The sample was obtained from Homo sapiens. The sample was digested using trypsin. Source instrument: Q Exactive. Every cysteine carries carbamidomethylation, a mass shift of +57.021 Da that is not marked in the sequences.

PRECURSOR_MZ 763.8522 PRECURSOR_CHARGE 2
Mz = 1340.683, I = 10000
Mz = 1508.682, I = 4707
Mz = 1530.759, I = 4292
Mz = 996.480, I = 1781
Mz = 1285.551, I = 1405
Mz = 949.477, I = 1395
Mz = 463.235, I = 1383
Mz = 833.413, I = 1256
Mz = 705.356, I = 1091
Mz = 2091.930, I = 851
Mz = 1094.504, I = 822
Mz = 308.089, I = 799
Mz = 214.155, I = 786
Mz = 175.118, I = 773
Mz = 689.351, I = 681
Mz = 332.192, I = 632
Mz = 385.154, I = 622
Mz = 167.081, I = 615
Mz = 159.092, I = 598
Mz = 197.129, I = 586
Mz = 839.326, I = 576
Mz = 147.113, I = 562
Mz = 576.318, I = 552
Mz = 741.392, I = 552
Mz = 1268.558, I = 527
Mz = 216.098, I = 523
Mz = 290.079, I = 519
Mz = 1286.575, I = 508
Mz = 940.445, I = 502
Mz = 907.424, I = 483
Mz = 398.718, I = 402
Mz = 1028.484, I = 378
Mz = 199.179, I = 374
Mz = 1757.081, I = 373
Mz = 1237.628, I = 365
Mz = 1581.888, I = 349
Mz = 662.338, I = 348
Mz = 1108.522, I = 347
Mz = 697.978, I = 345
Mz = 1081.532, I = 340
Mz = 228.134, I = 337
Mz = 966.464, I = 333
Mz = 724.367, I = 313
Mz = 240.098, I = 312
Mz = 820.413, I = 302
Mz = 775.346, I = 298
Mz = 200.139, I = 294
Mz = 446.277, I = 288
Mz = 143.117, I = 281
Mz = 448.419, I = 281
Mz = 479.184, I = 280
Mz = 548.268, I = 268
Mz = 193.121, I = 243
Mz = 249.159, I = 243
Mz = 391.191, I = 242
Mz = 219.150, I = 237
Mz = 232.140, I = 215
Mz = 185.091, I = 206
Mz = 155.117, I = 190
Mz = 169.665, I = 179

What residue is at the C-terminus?
That is lysine (K).

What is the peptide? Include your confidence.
{"QLCEYQELMNAK": "99%"}

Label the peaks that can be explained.
mz,ion
147.113,y1
200.139,y2-H2O
214.155,a2
332.192,y3
385.154,b3-NH3
463.235,y4
576.318,y5
705.356,y6
833.413,y7
996.480,y8
1285.551,y10

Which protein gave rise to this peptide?
Keratin, type II cuticular Hb4 (KRT84, Q9NSB2), residues 444 to 455.

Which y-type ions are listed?
y1, y3, y4, y5, y6, y7, y8 and y10.

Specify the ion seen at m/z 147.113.
The signal at m/z 147.113 corresponds to y1, namely the last residue (K), charge 1+.

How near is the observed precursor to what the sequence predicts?
Compared with the calculated m/z (763.8525), the error amounts to -0.4 ppm.